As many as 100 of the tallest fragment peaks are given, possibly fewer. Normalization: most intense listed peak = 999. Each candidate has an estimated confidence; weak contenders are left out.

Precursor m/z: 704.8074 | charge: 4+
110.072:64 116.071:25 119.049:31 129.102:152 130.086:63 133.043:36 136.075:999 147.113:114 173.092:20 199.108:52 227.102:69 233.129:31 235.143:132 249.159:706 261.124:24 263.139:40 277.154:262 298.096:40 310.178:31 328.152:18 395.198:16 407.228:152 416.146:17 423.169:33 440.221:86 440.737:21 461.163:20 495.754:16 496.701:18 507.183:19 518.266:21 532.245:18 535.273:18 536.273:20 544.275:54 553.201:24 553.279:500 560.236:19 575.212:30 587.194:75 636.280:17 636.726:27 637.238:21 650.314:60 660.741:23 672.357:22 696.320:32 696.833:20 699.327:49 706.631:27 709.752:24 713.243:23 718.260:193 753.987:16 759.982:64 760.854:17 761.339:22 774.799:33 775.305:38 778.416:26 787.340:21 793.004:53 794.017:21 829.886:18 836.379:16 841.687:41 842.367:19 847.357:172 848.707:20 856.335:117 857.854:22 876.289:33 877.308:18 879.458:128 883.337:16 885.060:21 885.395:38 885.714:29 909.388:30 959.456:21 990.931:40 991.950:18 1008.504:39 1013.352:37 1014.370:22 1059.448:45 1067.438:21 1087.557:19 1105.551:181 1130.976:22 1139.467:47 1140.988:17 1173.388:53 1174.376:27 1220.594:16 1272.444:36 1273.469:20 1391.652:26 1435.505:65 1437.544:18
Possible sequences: {"YLYVC[Carbamidomethyl]HYC[Carbamidomethyl]HEGNDPETKNEPYK": "99%"}
Modified residues: carbamidomethylation on C5 and carbamidomethylation on C8
Intensity explained: 78%
Order not shown by the fragments: C8-H9, G11-N12
Ions assigned:
147.11 y1
310.18 y2
407.23 y3
536.27 y4
650.31 y5
778.42 y6
879.46 y7
1008.50 y8
1105.55 y9
553.28 y9 2+
1220.59 y10
1391.65 y12
696.32 y12 2+
760.85 y13 2+
909.39 y15 2+
990.93 y16 2+
1059.45 y17 2+
706.63 y17 3+
1139.47 y18 2+
759.98 y18 3+
793.00 y19 3+
847.36 y20 3+
885.06 y21 3+
277.15 b2
440.22 b3
699.33 b5
836.38 b6
856.34 b13 2+
1140.99 b18 2+
129.10 y1-H2O
130.09 y1-NH3
518.27 y4-H2O
495.75 y8-H2O 2+
1087.56 y9-H2O
544.28 y9-H2O 2+
1130.98 y18-NH3 2+
249.16 a2
199.11 int PE-CO
227.10 int PE
233.13 int PY-CO
235.14 int YV-CO
261.12 int PY
263.14 int YV
298.10 int C[Carbamidomethyl]H
328.15 int PET
423.17 int YVC[Carbamidomethyl]
461.16 int C[Carbamidomethyl]HY
110.07 H immonium
133.04 C(cam) immonium
136.08 Y immonium
885.40 y21 3+ isotope

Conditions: The sample analysed here came from Homo sapiens. Sample conditions: material: ejaculated spermatozoa. The proteins underwent trypsin digestion. Acquired with HCD fragmentation.